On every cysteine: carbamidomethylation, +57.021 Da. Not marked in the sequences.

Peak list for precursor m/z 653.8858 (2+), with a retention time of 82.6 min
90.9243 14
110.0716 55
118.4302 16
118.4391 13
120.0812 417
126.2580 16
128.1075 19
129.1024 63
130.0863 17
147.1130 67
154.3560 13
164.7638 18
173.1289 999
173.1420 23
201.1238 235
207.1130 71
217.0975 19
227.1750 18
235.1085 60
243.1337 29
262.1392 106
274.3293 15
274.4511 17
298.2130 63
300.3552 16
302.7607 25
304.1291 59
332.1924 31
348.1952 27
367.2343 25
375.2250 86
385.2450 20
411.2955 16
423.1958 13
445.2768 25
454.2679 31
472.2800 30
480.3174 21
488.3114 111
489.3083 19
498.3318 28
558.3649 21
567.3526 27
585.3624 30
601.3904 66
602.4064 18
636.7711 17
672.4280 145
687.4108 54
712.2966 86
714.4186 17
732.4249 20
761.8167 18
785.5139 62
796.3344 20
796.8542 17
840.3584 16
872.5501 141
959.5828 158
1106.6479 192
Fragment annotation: 147.1130 is y(1), 262.1392 is y(2), 375.2250 is y(3), 488.3114 is y(4), 601.3904 is y(5), 672.4280 is y(6), 785.5139 is y(7), 872.5501 is y(8), 959.5828 is y(9), 1106.6479 is y(10), 201.1238 is b(2), 348.1952 is b(3), 129.1024 is y(1)-H2O, 130.0863 is y(1)-NH3, 173.1289 is a(2), 207.1130 is int FS-CO, 217.0975 is int FS-H2O, 227.1750 is int LL, 235.1085 is int FS, 298.2130 is int LAL, 385.2450 is int SLAL, 411.2955 is int LALL, 120.0812 is F immonium
Peptide call: SIFSSLALLIDK, probability 99%
Formula: C61H103N13O18
Theoretical neutral mass: 1305.7544 Da
Bond coverage: 10 of 11
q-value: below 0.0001
From protein: RE03785p (Ugt37D1, Q8SZD9)
Measured neutral mass: 1305.757 Da

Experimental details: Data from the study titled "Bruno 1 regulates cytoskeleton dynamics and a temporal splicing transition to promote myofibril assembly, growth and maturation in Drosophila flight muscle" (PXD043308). Origin (species): Drosophila melanogaster. Recorded for this sample: material: flight muscle. Digested with trypsin. Recorded with HCD fragmentation (instrument: Q Exactive HF).